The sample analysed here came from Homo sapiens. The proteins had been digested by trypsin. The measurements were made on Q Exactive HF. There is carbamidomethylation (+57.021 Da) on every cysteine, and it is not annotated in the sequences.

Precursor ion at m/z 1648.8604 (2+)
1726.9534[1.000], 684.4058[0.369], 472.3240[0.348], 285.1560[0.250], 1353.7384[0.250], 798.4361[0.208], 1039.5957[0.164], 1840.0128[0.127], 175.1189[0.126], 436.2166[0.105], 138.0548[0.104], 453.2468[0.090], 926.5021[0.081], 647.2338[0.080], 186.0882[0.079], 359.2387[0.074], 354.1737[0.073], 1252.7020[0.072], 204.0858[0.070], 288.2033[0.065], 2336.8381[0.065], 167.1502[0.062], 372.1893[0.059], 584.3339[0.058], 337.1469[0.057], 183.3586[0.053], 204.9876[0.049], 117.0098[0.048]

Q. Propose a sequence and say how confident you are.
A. GQVLSVCVEEENIIPYITNVLQNPDLALR
Confidence: 0.98

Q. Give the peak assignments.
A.
y1: 175.1189
b2: 186.0882
b3: 285.1560
y2: 288.2033
y3: 359.2387
int LQNP: 453.2468
y4: 472.3240
b6: 584.3339
y6: 684.4058
y7: 798.4361
y8: 926.5021
y9: 1039.5957
y11: 1252.7020
y12: 1353.7384
y15: 1726.9534
y16: 1840.0128

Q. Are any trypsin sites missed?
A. No site was missed.

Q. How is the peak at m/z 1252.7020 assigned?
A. Ion y11 is the peak at m/z 1252.7020: the last 11 residues (NVLQNPDLALR), charge 1+.